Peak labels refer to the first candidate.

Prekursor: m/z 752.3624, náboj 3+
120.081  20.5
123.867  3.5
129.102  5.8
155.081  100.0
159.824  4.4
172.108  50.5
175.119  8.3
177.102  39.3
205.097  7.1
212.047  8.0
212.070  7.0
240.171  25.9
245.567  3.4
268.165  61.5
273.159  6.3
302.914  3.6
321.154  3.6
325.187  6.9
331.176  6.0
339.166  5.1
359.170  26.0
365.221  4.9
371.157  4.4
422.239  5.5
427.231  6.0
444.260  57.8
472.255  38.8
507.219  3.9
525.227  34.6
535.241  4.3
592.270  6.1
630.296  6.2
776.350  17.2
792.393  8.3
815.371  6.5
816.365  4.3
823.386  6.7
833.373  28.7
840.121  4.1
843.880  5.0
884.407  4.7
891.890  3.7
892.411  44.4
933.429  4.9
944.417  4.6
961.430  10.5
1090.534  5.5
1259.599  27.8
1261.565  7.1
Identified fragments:
ion	m/z
y1 +R	175.119
y5	535.241
y6 +G	592.270
y8 +PS	776.350
y9 +G	833.373
y10 +Q	961.430
y13 +P[+15.9949]GK	1259.599
y13^2	630.296
y17^2	815.371
y18^2 +G	843.880
y19^2 +P	892.411
b2 +GF	205.097
b4 +PG	359.170
b5 +L	472.255
y10-17	944.417
y23-18^2	1090.534
b9-18	792.393
b18-18^2	823.386
a2	177.102
a4	331.176
a5	444.260
internal-PG	155.081
internal-PGL	268.165
internal-GLPG	325.187
internal-PGPS	339.166
internal-PGLP	365.221
internal-PSGE	371.157
internal-PGLPG	422.239
internal-P[+15.9949]GKQ	427.231
internal-PGPSGE	525.227
imm. F	120.081
Top candidate: GFPGLPGPSGEP[+15.9949]GKQGPSGSSGER
Match confidence: likely, 75%
Runners-up: none close
Measured neutral mass: 2254.065 Da

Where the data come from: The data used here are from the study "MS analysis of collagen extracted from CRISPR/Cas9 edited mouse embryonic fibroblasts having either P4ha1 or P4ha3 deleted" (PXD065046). Species sampled: Mus musculus. Recorded for this sample: material: purified collagen from cell culture medium. Cleavage enzyme: trypsin. The instrument in this experiment was Q Exactive HF; ions were fragmented by HCD.